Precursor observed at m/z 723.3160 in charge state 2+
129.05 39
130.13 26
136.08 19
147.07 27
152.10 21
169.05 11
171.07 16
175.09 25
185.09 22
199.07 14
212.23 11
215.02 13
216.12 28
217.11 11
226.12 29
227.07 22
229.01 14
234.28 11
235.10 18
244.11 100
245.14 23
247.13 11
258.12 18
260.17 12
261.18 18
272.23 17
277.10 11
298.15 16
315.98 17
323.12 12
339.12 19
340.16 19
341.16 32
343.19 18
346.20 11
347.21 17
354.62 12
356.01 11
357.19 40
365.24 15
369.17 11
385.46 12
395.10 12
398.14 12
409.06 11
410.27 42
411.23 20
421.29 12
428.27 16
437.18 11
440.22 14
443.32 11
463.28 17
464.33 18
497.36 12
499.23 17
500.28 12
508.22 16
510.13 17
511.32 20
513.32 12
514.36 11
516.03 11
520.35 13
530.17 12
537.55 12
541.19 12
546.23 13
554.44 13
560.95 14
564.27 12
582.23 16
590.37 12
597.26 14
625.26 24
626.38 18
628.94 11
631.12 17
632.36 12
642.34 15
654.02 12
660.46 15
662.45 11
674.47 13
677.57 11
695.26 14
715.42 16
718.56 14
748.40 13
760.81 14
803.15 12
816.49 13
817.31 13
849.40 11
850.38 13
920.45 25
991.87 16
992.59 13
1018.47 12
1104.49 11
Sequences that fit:
* NELAAMGNHPS[Phospho]PK (0.98)
PTMs: phosphorylation on S11 | Bonds covered: 6 of 12
Peak annotations: 147.07 (y1), 508.22 (y4), 816.49 (y7), 1018.47 (y9), 357.19 (b3), 428.27 (b4), 499.23 (b5), 129.05 (y1-H2O), 410.27 (y4-H3PO4), 849.40 (y8-H3PO4), 339.12 (b3-H2O), 216.12 (a2), 226.12 (b2-H2O or y2-H2O), 244.11 (b2 or y2), 920.45 (y9-H3PO4 or b9-H2O), 1104.49 (b11-H3PO4 or y11-H3PO4), 674.47 (prec-H3PO4^2+)

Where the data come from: Sample species: Mus musculus. The instrument in this experiment was Orbitrap Fusion Lumos. MS2 resolution: low (0.5 m/z tolerance).